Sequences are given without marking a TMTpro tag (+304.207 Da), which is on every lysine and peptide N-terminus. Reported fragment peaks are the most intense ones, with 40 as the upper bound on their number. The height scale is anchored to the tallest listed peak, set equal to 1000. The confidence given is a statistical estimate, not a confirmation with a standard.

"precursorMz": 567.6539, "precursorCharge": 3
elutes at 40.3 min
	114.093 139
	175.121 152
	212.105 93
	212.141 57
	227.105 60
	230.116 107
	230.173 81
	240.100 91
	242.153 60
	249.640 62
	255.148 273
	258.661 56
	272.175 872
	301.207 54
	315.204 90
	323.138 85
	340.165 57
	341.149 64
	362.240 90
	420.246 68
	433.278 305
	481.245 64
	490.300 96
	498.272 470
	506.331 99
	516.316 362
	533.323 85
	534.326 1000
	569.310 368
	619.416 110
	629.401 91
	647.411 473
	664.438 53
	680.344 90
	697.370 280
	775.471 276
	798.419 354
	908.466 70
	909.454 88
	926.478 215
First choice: GATLQQTQAPEPR
Confidence: likely, 75%
Measured neutral mass: 1699.940 Da
Assignments: 534.326 [b3], 272.175 [y2], 647.411 [b4], 498.272 [y4], 569.310 [y5], 516.316 [b3-H2O], 798.419 [y7], 433.278 [b2], 697.370 [y6], 775.471 [b5], 255.148 [y2-NH3], 926.478 [y8], 175.121 [y1], 619.416 [a4], 230.116 [int(QT)], 506.331 [a3], 212.105 [int(QT-H2O)], 629.401 [b4-H2O], 362.240 [b1], 680.344 [y6-NH3], 909.454 [y8-NH3], 908.466 [y8-H2O], 481.245 [y4-NH3], 249.640 [y4 2+], 227.105 [int(PE)], 242.153 [int(LQ)]

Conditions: The biological material was derived from Mus musculus. Trizol phase separation; XRNAX interphase extraction after 254 nm UV crosslinking, silica purification, RNase A; trypsin digestion, on-column TMT labelling, high-pH fractionation; nano-LC PepMap C18, Q Exactive HF-X, HCD, data-dependent acquisition. Sample conditions: material: whole brain. Cleaved with trypsin. Measured on Q Exactive HF-X (HCD).